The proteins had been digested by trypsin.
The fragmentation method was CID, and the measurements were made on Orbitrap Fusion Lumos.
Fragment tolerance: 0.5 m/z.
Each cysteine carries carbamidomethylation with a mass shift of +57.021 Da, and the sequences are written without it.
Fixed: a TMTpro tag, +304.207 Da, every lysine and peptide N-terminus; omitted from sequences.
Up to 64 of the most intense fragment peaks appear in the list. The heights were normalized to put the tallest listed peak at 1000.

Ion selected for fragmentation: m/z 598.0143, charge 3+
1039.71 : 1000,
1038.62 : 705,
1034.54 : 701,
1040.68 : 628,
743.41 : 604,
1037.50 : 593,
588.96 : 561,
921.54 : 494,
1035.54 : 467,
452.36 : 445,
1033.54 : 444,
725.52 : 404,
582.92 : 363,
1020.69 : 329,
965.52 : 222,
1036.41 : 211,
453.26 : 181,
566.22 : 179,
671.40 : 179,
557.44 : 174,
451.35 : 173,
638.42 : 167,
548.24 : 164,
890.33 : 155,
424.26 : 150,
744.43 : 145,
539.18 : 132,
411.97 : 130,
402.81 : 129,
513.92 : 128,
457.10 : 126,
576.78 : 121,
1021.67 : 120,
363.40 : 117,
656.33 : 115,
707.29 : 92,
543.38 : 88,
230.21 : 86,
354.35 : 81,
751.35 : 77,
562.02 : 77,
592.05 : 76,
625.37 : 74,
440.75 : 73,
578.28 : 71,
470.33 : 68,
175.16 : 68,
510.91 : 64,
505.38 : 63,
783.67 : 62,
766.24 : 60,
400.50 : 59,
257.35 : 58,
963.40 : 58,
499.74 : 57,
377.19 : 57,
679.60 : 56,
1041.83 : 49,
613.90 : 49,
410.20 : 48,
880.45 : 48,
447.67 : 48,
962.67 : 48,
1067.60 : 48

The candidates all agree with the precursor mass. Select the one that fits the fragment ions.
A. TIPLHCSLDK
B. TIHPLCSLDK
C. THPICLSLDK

The answer is THPICLSLDK, option C. The b and y ions that match come to 9 for A, 11 for B and 15 for C.

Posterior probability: 99%
Marked peaks:
377.19,b4(2+)
451.35,y1
457.10,b5(2+) or y9-18(3+)
513.92,b6(2+)
543.38,b2
548.24,b7-18(2+) or y2-18
557.44,b7(2+)
566.22,y2
576.78,y7(2+)
613.90,b8(2+)
625.37,y8(2+)
671.40,b9(2+)
679.60,y3
1039.71,y6
1040.68,y6 isotope